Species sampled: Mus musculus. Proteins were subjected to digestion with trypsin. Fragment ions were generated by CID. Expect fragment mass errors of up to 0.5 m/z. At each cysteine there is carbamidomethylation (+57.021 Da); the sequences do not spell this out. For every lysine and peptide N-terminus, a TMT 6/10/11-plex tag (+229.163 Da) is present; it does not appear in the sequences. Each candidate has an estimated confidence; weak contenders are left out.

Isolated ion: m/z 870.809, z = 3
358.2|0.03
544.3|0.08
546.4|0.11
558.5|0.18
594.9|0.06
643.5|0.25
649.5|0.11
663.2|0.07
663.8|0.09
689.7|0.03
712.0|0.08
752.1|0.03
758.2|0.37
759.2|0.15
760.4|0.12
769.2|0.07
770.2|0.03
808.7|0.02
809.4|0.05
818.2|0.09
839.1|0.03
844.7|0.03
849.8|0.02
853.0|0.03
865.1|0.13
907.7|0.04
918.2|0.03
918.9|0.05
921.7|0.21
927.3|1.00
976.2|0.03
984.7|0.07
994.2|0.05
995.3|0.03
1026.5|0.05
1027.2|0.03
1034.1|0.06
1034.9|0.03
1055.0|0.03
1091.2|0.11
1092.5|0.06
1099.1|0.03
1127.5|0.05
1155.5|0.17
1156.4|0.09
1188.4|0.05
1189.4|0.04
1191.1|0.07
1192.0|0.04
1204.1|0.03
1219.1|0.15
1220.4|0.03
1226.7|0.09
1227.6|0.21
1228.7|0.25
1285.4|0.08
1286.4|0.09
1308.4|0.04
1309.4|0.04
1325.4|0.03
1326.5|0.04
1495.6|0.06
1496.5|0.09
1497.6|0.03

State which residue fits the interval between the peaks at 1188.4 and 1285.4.
Gap of 97.0 observed, consistent with residue mass 97.1 for proline (P).

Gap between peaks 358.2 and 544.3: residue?
Delta = 186.1; match: tryptophan (W) (residue mass 186.1).

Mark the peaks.
358.2 b2 | 544.3 b3 | 546.4 y10++ | 558.5 b8++ | 594.9 y11++ | 643.5 y12++ | 663.8 b10++ | 712.0 b11++ | 758.2 b5 | 759.2 b5 13C | 769.2 y7 | 770.2 y7 13C | 808.7 b13++ | 921.7 b15++ | 927.3 y17++ | 1026.5 b17++ | 1034.1 y19++ | 1055.0 b18++ | 1155.5 y21++ | 1188.4 y11 | 1189.4 y11 13C | 1219.1 b21++ | 1285.4 y12 | 1308.4 b10-NH3 | 1325.4 b10 | 1495.6 y14

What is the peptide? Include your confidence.
AGWVDNSRPLPPPPQPLGAQQR
Confidence: 99%

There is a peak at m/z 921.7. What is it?
The ion b15++ gives the peak at m/z 921.7; it corresponds to the first 15 residues (AGWVDNSRPLPPPPQ), charge 2+.

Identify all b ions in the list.
b2, b3, b5, b8, b10, b11, b13, b15, b17, b18 and b21.

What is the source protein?
Serine/threonine-protein kinase LMTK3 (Lmtk3, Q5XJV6), residues 1109 to 1130.